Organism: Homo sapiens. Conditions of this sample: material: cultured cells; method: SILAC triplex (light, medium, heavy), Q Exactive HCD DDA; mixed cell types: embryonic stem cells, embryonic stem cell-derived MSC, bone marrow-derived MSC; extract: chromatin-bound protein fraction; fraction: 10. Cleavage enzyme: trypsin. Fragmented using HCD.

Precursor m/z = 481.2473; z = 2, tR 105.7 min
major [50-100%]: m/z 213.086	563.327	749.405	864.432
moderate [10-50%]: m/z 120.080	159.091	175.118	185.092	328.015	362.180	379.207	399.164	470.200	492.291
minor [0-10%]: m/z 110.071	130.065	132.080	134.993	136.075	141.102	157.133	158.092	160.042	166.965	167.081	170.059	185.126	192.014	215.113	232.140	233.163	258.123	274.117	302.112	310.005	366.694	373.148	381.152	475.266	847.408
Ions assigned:
  120.080 immonium F
  157.133 int AI-CO
  158.092 y1-NH3
  159.091 immonium W
  175.118 y1
  185.092 a2
  185.126 int AI
  213.086 b2
  215.113 y2-NH3
  232.140 y2
  258.123 int WA
  274.117 int DW-CO
  302.112 int DW
  362.180 y3-NH3
  366.694 y6-NH3²⁺
  373.148 int DWA
  379.207 y3
  381.152 b3-H2O
  399.164 b3
  470.200 b4
  475.266 y4-NH3
  492.291 y4
  563.327 y5
  749.405 y6
  847.408 y7-NH3
  864.432 y7
Best hit: PDWAIFGR (prob. 99%)
Modifications: none
Monoisotopic mass: 960.4818 Da
Error: -1.8 ppm
Cleavages seen: 7 of 7
From protein: Supervillin (SVIL, O95425)
Stretches of unproven order: none